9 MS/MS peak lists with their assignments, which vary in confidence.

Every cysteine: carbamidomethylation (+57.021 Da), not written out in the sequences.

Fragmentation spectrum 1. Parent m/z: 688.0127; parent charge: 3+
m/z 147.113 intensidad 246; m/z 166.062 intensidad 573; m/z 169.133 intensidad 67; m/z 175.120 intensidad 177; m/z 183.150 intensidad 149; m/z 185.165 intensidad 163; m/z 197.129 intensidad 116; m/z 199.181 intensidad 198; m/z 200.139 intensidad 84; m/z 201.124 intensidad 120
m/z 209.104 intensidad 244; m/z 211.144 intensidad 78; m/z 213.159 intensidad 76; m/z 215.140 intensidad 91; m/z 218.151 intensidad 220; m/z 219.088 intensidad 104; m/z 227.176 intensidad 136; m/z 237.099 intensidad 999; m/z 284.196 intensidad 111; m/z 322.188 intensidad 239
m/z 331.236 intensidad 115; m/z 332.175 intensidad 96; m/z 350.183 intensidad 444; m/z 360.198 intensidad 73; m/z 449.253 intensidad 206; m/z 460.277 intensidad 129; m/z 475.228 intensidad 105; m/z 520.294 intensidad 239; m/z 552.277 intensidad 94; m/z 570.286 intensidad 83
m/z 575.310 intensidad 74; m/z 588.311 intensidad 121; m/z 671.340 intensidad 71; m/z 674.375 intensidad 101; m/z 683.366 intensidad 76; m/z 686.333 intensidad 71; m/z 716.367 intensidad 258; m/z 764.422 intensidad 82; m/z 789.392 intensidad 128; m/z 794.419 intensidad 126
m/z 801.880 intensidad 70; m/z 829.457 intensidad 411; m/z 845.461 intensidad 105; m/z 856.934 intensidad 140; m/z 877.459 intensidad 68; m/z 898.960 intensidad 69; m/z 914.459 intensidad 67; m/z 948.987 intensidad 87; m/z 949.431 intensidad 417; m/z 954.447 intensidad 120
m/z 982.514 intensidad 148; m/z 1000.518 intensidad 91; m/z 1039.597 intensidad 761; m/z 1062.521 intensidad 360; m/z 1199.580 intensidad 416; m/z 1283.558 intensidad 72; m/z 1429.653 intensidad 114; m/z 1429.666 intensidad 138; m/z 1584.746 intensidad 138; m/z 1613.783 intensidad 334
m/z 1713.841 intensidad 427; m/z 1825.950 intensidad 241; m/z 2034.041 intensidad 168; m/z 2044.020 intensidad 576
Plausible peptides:
  [+27.9949]-HAIVAITEHICDVDELAK (0.90)
Molecular formula: C89H144N24O30S
Mass error: -1.9 ppm
Bond coverage: 16 of 17
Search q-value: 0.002
From protein: ATP-dependent 6-phosphofructokinase (pfkA, Q9Z6C3)
Measured neutral mass: 2061.016 Da
Residues whose order the peaks leave open: T7-E8
Identified fragments:
| m/z | ion |
|---|---|
| 147.113 | y1 +K |
| 218.151 | y2 +A |
| 331.236 | y3 +L |
| 460.277 | y4 +E |
| 575.310 | y5 +D |
| 674.375 | y6 +V |
| 789.392 | y7 +D |
| 949.431 | y8 +C |
| 475.228 | y8²⁺ |
| 1062.521 | y9 +I |
| 1199.580 | y10 +H |
| 1429.666 | y12 +TE |
| 1613.783 | y14 +AI |
| 856.934 | y15²⁺ +V |
| 1825.950 | y16 +I |
| 948.987 | y17²⁺ +A |
| 166.062 | b1 +[+27.9949]-H |
| 237.099 | b2 +A |
| 350.183 | b3 +I |
| 449.253 | b4 +V |
| 520.294 | b5 +A |
| 1000.518 | b9 |
| 801.880 | b14²⁺ |
| 200.139 | y2-H2O |
| 201.124 | y2-NH3 |
| 219.088 | b2-H2O |
| 332.175 | b3-H2O |
| 845.461 | b8-H2O |
| 982.514 | b9-H2O |
| 1584.746 | b14-H2O |
| 209.104 | a2 |
| 322.188 | a3 |
| 185.165 | int IV-CO |
| 197.129 | int IT-H2O |
| 213.159 | int IV |
| 215.140 | int IT |
| 284.196 | int AIV |

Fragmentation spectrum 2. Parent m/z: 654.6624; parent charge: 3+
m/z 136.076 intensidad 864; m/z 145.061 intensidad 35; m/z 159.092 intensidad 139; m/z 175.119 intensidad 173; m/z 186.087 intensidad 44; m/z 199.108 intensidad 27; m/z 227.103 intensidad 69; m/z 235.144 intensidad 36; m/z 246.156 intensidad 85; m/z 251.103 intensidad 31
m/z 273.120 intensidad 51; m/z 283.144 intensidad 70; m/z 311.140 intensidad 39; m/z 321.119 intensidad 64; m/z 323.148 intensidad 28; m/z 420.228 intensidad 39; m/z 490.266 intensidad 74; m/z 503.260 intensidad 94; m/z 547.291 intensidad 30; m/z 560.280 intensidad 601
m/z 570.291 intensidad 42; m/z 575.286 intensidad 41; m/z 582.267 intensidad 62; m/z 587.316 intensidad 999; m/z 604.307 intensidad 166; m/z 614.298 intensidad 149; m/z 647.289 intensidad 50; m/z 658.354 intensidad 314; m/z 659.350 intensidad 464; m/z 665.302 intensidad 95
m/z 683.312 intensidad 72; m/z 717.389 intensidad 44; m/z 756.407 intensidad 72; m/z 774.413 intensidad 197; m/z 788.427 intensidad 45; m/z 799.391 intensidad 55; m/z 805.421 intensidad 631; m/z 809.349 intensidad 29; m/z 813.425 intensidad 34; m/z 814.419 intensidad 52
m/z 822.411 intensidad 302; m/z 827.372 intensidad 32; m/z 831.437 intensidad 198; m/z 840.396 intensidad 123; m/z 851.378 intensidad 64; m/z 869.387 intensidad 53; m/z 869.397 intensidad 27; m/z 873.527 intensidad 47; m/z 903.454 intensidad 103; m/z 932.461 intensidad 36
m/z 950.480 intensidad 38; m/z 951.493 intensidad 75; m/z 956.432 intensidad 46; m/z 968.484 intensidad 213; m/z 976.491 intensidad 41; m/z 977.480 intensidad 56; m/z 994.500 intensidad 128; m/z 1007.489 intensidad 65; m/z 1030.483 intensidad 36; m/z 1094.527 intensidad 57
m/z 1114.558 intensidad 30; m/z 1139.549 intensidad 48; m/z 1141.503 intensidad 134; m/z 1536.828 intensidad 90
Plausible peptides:
  [+43.0058]-FTKPVTGGYYFAPSVER (0.80)
  anything else (0.20)
Measured neutral mass: 1960.965 Da
Identified fragments:
| m/z | ion |
|---|---|
| 175.119 | y1 +R |
| 490.266 | y4 +SVE |
| 587.316 | y5 +P |
| 658.354 | y6 +A |
| 805.421 | y7 +F |
| 968.484 | y8 +Y |
| 420.228 | b3 +[+43.0058]-FTK |
| 717.389 | b6 +PVT |
| 774.413 | b7 +G |
| 831.437 | b8 +G |
| 994.500 | b9 +Y |
| 570.291 | y5-NH3 |
| 950.480 | y8-H2O |
| 614.298 | y11-H2O²⁺ |
| 756.407 | b7-H2O |
| 813.425 | b8-H2O |
| 976.491 | b9-H2O |
| 977.480 | b9-NH3 |
| 1139.549 | b10-H2O |
| 283.144 | int YF-CO |
| 311.140 | int YF |
| 575.286 | int PVTGGY |
| 136.076 | imm(Y) |

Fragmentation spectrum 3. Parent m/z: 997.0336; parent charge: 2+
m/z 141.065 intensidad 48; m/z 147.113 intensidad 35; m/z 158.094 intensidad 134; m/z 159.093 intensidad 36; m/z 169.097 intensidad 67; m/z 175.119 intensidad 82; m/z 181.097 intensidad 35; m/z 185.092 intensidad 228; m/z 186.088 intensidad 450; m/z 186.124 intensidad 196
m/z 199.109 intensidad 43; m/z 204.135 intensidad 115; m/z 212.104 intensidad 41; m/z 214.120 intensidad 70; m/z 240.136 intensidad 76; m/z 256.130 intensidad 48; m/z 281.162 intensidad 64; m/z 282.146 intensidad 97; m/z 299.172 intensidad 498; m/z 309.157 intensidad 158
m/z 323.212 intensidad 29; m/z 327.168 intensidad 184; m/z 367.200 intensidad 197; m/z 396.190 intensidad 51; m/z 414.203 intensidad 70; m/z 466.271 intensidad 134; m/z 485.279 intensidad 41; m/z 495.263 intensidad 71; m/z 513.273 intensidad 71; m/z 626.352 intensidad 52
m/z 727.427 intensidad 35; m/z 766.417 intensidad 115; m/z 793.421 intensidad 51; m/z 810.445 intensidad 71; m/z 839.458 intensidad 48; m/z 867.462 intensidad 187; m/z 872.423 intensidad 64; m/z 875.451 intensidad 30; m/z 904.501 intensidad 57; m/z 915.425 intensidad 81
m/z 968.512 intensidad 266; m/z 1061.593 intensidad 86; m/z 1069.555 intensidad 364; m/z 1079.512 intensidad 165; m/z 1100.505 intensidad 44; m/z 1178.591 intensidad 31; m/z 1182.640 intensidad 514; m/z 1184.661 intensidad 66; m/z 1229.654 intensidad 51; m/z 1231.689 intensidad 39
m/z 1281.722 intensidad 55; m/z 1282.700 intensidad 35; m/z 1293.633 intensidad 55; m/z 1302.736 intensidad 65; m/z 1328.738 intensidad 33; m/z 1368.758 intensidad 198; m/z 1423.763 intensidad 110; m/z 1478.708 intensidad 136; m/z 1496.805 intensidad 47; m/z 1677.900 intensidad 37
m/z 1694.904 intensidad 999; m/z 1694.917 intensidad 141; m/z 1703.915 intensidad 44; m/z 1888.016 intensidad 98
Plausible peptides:
  NAIPTQSVLTTTSNVVYGK (0.75)
  anything else (0.25)
Measured neutral mass: 1992.053 Da
Identified fragments:
| m/z | ion |
|---|---|
| 147.113 | y1 +K |
| 204.135 | y2 +G |
| 367.200 | y3 +Y |
| 466.271 | y4 +V |
| 766.417 | y7 +SNV |
| 867.462 | y8 +T |
| 968.512 | y9 +T |
| 1069.555 | y10 +T |
| 1182.640 | y11 +L |
| 1281.722 | y12 +V |
| 1368.758 | y13 +S |
| 1496.805 | y14 +Q |
| 1694.904 | y16 +PT |
| 904.501 | y17²⁺ +I |
| 186.088 | b2 +NA |
| 299.172 | b3 +I |
| 186.124 | y2-H2O |
| 1677.900 | y16-NH3 |
| 839.458 | y16-NH3²⁺ |
| 281.162 | b3-H2O |
| 282.146 | b3-NH3 |
| 793.421 | b8-H2O |
| 158.094 | a2 |
| 181.097 | int PT-H2O |
| 199.109 | int PT |
| 214.120 | int NV |
| 309.157 | int PTQ-H2O |
| 327.168 | int PTQ |
| 414.203 | int PTQS |
| 513.273 | int PTQSV |
| 626.352 | int PTQSVL |

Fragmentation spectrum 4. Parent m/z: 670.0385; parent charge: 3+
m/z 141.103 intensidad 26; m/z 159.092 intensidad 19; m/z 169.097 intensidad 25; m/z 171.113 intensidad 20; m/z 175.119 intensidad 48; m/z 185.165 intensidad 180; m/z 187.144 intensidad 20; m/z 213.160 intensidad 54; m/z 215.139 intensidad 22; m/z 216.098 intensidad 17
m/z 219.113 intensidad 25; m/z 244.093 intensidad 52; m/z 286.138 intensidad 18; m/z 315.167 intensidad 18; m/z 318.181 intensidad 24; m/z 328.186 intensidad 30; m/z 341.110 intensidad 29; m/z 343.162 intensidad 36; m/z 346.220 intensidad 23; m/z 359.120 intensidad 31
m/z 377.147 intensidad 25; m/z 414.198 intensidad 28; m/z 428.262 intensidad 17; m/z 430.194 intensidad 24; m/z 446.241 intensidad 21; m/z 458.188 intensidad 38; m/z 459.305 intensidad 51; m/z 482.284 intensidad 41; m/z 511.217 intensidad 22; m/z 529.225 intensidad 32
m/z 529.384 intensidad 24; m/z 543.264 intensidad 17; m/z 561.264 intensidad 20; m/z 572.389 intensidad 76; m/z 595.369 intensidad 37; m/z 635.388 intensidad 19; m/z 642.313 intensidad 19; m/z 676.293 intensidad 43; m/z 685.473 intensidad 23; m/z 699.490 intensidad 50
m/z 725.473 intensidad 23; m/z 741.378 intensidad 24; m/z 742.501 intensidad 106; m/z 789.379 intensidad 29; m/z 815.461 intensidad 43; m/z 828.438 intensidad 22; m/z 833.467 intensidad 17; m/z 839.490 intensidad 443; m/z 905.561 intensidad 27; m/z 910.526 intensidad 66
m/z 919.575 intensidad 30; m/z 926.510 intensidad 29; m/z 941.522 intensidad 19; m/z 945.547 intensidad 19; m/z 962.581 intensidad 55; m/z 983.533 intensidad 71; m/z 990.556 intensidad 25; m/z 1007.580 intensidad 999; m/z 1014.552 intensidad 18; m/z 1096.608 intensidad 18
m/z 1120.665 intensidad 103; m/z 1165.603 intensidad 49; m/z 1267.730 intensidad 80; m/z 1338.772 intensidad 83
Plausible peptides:
  LVDN[+0.9840]GAVAFIPAPFLHAVR (0.95)
Molecular formula: C95H146N24O24
Mass error: -0.3 ppm
Bond coverage: 11 of 18
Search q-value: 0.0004
Measured neutral mass: 2007.094 Da
Residues whose order the peaks leave open: L1-V2, N4-V7, P13-F14, H16-V18
Identified fragments:
| m/z | ion |
|---|---|
| 175.119 | y1 +R |
| 482.284 | y4 +HAV |
| 595.369 | y5 +L |
| 839.490 | y7 +PF |
| 910.526 | y8 +A |
| 1007.580 | y9 +P |
| 1120.665 | y10 +I |
| 1267.730 | y11 +F |
| 1338.772 | y12 +A |
| 213.160 | b2 +LV |
| 328.186 | b3 +D |
| 741.378 | b8 |
| 990.556 | y9-NH3 |
| 185.165 | a2 |
| 141.103 | int PA-CO |
| 169.097 | int PA |
| 171.113 | int AV |
| 219.113 | int AF |
| 244.093 | int N[+0.9840]GA |
| 318.181 | int VAF |
| 343.162 | int N[+0.9840]GAV |
| 359.120 | int DN[+0.9840]GA |

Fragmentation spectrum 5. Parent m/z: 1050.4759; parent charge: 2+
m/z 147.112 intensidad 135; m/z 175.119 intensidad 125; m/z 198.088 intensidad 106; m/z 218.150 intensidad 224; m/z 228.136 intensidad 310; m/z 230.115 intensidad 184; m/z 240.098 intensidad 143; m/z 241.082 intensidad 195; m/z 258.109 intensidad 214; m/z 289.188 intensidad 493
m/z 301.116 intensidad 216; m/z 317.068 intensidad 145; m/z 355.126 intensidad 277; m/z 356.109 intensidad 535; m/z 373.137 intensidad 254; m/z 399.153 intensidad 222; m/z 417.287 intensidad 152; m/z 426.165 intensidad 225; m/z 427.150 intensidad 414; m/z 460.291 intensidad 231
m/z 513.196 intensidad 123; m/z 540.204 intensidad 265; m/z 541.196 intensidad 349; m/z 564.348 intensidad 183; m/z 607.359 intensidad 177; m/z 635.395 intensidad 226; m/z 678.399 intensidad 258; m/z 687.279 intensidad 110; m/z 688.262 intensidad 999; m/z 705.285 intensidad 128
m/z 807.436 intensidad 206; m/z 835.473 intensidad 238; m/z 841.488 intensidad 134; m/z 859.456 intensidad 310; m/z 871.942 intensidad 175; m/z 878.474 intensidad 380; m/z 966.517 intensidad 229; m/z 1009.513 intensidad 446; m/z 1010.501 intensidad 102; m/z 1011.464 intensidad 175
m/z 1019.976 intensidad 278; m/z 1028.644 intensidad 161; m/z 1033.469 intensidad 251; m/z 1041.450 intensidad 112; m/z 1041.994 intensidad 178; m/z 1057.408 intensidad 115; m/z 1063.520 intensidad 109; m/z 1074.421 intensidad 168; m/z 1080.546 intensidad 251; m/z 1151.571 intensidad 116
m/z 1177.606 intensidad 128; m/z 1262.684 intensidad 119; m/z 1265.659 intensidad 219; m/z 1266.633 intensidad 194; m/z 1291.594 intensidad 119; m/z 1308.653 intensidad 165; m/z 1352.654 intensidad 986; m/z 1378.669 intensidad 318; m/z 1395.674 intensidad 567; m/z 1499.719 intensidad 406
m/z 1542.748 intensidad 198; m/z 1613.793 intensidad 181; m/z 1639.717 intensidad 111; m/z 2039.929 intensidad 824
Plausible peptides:
  QEDANFSNNAMAEAFK[+43.0058]AAK (0.90)
Molecular formula: C88H134N26O32S
Mass error: -0.3 ppm
Bond coverage: 15 of 18
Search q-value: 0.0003
From protein: 30S ribosomal protein S1 (rpsA, A0A144M1H7)
Measured neutral mass: 2098.937 Da
Residues whose order the peaks leave open: Q1-E2, A4-N5
Identified fragments:
| m/z | ion |
|---|---|
| 147.112 | y1 +K |
| 218.150 | y2 +A |
| 289.188 | y3 +A |
| 460.291 | y4 +K[+43.0058] |
| 607.359 | y5 +F |
| 678.399 | y6 +A |
| 807.436 | y7 +E |
| 878.474 | y8 +A |
| 1009.513 | y9 +M |
| 1080.546 | y10 +A |
| 1308.653 | y12 +NN |
| 1395.674 | y13 +S |
| 1542.748 | y14 +F |
| 258.109 | b2 +QE |
| 373.137 | b3 +D |
| 705.285 | b6 +ANF |
| 1063.520 | y10-NH3 |
| 1291.594 | y12-NH3 |
| 1378.669 | y13-NH3 |
| 240.098 | b2-H2O |
| 241.082 | b2-NH3 |
| 355.126 | b3-H2O |
| 356.109 | b3-NH3 |
| 426.165 | b4-H2O |
| 427.150 | b4-NH3 |
| 540.204 | b5-H2O |
| 541.196 | b5-NH3 |
| 687.279 | b6-H2O |
| 688.262 | b6-NH3 |
| 1074.421 | b10-NH3 |
| 230.115 | a2 |
| 301.116 | int DAN |

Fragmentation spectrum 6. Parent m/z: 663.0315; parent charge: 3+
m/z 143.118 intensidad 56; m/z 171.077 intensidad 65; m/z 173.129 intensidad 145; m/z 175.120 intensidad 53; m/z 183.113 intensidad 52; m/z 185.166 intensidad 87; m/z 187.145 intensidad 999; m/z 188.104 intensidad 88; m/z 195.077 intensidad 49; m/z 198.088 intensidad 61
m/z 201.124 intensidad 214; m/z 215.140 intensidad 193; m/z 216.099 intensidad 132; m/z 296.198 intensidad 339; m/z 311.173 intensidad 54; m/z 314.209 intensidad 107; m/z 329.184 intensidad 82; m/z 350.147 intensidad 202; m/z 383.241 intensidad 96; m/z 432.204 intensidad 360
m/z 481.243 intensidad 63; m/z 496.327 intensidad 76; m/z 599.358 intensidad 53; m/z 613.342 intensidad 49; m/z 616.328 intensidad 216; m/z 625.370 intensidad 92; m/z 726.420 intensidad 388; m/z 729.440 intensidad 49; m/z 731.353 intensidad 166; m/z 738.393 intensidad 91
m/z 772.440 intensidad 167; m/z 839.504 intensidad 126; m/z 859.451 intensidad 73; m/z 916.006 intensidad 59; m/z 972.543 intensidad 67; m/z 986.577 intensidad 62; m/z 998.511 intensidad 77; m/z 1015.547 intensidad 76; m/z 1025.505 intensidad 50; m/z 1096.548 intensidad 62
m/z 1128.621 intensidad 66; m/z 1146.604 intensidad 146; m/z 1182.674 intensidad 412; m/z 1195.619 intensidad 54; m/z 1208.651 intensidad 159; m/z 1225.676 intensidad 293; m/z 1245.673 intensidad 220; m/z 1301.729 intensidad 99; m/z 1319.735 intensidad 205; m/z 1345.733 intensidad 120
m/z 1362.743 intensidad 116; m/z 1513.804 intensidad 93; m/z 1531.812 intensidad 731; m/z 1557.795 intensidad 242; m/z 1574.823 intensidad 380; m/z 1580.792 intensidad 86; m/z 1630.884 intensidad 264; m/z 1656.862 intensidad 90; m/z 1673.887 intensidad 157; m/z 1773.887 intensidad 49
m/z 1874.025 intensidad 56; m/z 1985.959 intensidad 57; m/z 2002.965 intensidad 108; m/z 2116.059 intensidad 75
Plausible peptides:
  LSIVPDHPLLK[+43.0058]DAIPCR (0.35)
  anything else (0.65)
Measured neutral mass: 1986.073 Da
Identified fragments:
| m/z | ion |
|---|---|
| 175.120 | y1 +R |
| 432.204 | y3 +PC |
| 616.328 | y5 +AI |
| 731.353 | y6 +D |
| 1015.547 | y8 +LK[+43.0058] |
| 1128.621 | y9 +L |
| 1225.676 | y10 +P |
| 613.342 | y10²⁺ |
| 1362.743 | y11 +H |
| 1574.823 | y13 +PD |
| 1673.887 | y14 +V |
| 1874.025 | y16 +SI |
| 201.124 | b2 +LS |
| 314.209 | b3 +I |
| 972.543 | b9 |
| 998.511 | y8-NH3 |
| 1208.651 | y10-NH3 |
| 1557.795 | y13-NH3 |
| 1656.862 | y14-NH3 |
| 183.113 | b2-H2O |
| 296.198 | b3-H2O |
| 173.129 | a2 |
| 350.147 | int PDH |

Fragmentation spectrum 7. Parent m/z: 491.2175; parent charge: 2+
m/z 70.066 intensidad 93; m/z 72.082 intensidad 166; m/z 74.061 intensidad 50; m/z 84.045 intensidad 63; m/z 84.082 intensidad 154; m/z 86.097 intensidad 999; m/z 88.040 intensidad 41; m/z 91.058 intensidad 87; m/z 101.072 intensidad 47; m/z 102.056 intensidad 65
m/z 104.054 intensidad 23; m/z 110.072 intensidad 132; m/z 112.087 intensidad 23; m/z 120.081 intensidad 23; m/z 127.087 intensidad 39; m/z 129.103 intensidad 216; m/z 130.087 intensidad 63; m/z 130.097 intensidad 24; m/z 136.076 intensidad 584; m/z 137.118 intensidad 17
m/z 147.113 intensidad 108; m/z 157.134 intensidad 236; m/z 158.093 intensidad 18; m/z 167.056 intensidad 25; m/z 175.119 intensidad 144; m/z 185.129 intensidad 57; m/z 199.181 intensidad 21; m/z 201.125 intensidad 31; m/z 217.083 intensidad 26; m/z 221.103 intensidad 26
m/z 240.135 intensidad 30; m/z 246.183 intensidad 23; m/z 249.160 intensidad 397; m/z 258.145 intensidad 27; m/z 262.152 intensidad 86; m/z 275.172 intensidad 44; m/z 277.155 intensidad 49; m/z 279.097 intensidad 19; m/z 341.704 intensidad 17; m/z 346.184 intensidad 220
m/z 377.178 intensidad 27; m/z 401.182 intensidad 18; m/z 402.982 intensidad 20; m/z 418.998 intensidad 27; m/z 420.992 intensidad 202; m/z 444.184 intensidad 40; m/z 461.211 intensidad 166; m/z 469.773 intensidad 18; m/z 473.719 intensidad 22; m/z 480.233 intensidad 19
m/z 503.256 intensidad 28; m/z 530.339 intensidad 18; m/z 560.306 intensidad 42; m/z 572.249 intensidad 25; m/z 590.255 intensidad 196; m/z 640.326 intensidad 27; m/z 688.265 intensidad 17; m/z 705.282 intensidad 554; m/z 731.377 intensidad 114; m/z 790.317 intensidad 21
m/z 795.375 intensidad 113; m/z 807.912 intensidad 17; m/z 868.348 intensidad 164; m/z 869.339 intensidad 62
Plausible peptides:
  LYDEN[+0.9840]GNR (0.98)
Molecular formula: C40H60N12O17
Mass error: +0.5 ppm
Bond coverage: 6 of 7
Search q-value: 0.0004
Measured neutral mass: 980.420 Da
Residues whose order the peaks leave open: G6-N7
Identified fragments:
| m/z | ion |
|---|---|
| 175.119 | y1 +R |
| 346.184 | y3 +GN |
| 461.211 | y4 +N[+0.9840] |
| 590.255 | y5 +E |
| 705.282 | y6 +D |
| 868.348 | y7 +Y |
| 277.155 | b2 +LY |
| 158.093 | y1-NH3 |
| 444.184 | y4-NH3 |
| 572.249 | y5-H2O |
| 249.160 | a2 |
| 279.097 | int YD |
| 84.045 | imm(E-H2O) |
| 86.097 | imm(L/I) |
| 88.040 | imm(D) |
| 102.056 | imm(E) |
| 112.087 | imm(R-NH3) |
| 136.076 | imm(Y) |

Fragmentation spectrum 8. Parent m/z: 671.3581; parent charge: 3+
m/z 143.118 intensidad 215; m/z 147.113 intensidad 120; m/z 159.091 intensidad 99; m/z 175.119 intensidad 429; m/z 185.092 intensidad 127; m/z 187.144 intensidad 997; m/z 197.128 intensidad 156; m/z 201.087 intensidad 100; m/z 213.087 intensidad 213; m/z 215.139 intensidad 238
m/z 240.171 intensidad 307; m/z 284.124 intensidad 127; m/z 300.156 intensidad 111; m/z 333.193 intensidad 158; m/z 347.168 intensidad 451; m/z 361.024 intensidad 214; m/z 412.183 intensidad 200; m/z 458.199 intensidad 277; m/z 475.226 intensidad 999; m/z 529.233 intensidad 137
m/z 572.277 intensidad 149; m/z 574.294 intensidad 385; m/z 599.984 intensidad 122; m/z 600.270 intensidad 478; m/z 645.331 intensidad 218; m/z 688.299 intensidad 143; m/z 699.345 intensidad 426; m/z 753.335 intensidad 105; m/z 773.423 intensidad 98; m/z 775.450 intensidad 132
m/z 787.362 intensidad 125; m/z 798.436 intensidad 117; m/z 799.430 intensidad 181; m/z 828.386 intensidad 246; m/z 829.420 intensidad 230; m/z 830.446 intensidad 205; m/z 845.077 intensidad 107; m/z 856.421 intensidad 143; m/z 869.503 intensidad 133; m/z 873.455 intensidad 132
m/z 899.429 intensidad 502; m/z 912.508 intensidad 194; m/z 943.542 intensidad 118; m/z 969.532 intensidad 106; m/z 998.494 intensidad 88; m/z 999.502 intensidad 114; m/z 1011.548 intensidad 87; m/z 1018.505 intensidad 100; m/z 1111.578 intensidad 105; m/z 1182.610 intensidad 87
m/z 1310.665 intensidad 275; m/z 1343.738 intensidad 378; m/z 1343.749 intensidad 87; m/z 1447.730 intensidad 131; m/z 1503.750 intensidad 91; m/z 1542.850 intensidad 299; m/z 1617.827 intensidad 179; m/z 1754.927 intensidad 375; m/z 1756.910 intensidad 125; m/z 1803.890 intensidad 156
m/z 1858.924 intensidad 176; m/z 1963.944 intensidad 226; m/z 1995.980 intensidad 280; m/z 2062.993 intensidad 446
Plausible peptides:
  TLPDAQFEVVHSLAK[+43.0058]WK (0.40)
  anything else (0.60)
Measured neutral mass: 2011.052 Da
Identified fragments:
| m/z | ion |
|---|---|
| 147.113 | y1 +K |
| 333.193 | y2 +W |
| 775.450 | y6 |
| 912.508 | y7 +H |
| 599.984 | y15³⁺ |
| 215.139 | b2 +TL |
| 197.128 | b2-H2O |
| 187.144 | a2 |
| 159.091 | imm(W) |

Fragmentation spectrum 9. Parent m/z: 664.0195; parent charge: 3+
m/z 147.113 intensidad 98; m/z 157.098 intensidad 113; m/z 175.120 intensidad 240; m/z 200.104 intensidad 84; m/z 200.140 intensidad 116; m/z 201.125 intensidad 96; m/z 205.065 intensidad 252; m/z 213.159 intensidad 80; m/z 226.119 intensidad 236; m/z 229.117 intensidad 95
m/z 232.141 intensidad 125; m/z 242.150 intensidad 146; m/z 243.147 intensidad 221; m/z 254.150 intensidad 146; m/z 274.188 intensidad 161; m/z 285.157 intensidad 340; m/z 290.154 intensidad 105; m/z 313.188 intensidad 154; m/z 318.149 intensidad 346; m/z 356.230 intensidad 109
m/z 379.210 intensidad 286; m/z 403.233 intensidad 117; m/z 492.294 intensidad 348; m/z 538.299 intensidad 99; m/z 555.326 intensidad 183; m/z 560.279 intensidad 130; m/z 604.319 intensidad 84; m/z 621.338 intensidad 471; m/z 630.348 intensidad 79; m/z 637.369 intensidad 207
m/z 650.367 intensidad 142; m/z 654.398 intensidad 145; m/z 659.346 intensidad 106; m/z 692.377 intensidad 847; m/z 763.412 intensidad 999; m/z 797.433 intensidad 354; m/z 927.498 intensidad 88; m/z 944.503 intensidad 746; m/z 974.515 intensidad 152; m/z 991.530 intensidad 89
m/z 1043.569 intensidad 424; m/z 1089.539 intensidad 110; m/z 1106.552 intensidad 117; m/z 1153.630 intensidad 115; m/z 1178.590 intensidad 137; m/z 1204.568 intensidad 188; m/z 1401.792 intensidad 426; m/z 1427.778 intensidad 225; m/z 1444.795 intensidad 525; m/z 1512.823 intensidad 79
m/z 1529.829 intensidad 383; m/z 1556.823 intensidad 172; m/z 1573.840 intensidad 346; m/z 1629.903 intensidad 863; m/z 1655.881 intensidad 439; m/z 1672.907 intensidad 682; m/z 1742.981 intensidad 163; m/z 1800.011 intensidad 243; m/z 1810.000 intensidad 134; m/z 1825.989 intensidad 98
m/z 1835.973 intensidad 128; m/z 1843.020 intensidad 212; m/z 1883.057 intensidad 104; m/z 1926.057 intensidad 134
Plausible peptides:
  M[+15.9949]GLVEPLRELFK[+43.0058]DEVR (0.35)
  anything else (0.65)
Measured neutral mass: 1989.037 Da
Identified fragments:
| m/z | ion |
|---|---|
| 175.120 | y1 +R |
| 274.188 | y2 +V |
| 403.233 | y3 +E |
| 1444.795 | y11 |
| 1573.840 | y12 +E |
| 1672.907 | y13 +V |
| 1843.020 | y15 +GL |
| 205.065 | b2 +M[+15.9949]G |
| 318.149 | b3 +L |
| 1427.778 | y11-NH3 |
| 1556.823 | y12-NH3 |
| 1655.881 | y13-NH3 |
| 1825.989 | y15-NH3 |
| 254.150 | b3-CH4SO |
| 290.154 | a3 |

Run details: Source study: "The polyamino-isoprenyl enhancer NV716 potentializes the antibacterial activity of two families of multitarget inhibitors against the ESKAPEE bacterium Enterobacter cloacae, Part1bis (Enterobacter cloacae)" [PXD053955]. Taxon: Enterobacter cloacae. Cells treated overnight with probe plus NV716 were bead-lysed, clicked to desthiobiotin-PEG3-azide and enriched on streptavidin. Proteins ran briefly into a NuPAGE gel and were trypsin digested. LC-MS/MS ran on a Q Exactive Plus with HCD, label-free quantification. The proteins underwent trypsin digestion. Spectra from Q Exactive Plus. These are deconvoluted peaks, so an ion of higher charge, the precursor included, can appear at its 1+ m/z.